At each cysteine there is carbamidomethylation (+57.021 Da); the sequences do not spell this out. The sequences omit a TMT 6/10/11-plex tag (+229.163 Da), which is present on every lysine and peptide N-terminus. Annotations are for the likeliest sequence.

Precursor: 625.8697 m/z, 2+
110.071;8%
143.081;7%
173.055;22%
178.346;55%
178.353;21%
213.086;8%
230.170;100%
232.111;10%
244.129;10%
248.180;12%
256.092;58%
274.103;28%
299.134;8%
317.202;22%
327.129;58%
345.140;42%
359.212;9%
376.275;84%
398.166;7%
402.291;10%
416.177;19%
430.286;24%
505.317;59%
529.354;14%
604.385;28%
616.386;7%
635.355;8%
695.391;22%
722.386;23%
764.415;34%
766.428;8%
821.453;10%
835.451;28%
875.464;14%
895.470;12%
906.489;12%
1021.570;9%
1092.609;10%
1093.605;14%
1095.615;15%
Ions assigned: 376.275 (y1), 635.355 (y4), 722.386 (y5), 821.453 (y6), 317.202 (b1), 430.286 (b2), 529.354 (b3), 616.386 (b4), 875.464 (b7), 402.291 (a2), 244.129 (internal VSG), 230.170 (tag ion)
Likeliest peptide: SLVSGSDK, 99%
Mods: only the fixed ones
Molecular formula: C48[13C]8H97N11[15N]2O18
Calculated monoisotopic mass: 1249.7284 Da
Precursor error: -2.8 ppm
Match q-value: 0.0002
Protein: Centriole and centriolar satellite protein OFD1 (OFD1, O75665)
Precursor neutral mass: 1249.725 Da

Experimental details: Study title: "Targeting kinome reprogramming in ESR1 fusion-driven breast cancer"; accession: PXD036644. The study's record names Homo sapiens and Mus musculus. Sample conditions: material: patient-derived xenograft tumor; clinical group: ER-positive breast cancer; fraction: 04. The sample was digested using trypsin. Tandem mass spectra were obtained on LTQ Orbitrap by means of HCD fragmentation.